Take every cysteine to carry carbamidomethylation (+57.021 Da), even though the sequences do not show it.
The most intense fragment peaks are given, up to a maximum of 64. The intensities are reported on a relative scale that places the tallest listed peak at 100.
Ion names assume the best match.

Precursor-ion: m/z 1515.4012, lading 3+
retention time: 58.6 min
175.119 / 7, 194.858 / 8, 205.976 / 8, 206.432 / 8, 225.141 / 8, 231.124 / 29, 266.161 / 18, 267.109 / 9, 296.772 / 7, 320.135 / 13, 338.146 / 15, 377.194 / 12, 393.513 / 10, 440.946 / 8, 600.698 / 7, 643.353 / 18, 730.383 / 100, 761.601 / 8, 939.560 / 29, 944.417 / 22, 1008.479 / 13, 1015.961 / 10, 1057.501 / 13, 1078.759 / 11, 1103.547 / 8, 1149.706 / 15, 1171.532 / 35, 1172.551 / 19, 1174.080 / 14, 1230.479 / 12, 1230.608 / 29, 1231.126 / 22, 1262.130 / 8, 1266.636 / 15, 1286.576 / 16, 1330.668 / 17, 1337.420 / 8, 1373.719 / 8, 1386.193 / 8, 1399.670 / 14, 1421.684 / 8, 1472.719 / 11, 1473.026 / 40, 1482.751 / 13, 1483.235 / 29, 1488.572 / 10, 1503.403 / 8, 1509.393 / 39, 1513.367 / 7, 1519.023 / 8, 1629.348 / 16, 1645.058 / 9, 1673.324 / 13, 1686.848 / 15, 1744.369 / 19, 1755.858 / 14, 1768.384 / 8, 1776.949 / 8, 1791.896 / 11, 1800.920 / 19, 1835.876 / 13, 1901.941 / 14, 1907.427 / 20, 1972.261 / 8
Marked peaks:
y1	175.119
b2	266.161
int(HE)	267.109
int(HEA-H2O)	320.135
int(HEA)	338.146
b3-H2O	377.194
y6	643.353
y7	730.383
b8	944.417
y9	1008.479
b9	1057.501
b19^2	1103.547
y10	1171.532
b22^2	1231.126
b23^2	1266.636
y11	1286.576
b24^2	1330.668
b25-H2O^2	1386.193
y12	1399.670
y26^2	1482.751
p-H2O^3	1509.393
y29^2	1673.324
y31^2	1744.369
y15	1755.858
y32-H2O^2	1791.896
y32^2	1800.920
b16	1835.876
y34^2	1901.941
Best match: KHEAFESDLAAHQ[+0.9840]DRVEQIAAIAQELNELDYYDSPSVNAR
Conf.: weak
Also possible: KHEAFESDLAAHQDRVEQ[+0.9840]IAAIAQELNELDYYDSPSVNAR - very weak; KHEAFESDLAAHQDRVEQIAAIAQELNELDYYDSPSVNAR isolated at M+1 - very weak
Observed mass: 4543.182 Da

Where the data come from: The sample was prepared from Homo sapiens. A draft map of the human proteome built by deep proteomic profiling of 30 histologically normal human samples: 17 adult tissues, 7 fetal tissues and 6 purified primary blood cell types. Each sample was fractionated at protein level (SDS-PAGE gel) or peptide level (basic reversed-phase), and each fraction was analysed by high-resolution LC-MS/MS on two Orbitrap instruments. Sample conditions: clinical group: histologically normal; time: fetal; material: heart; extract: basic reversed-phase peptide fractionation; method: basic reversed-phase fractionation, LTQ Orbitrap Elite; fraction: 02. Protein cleavage by trypsin. Fragmented by HCD.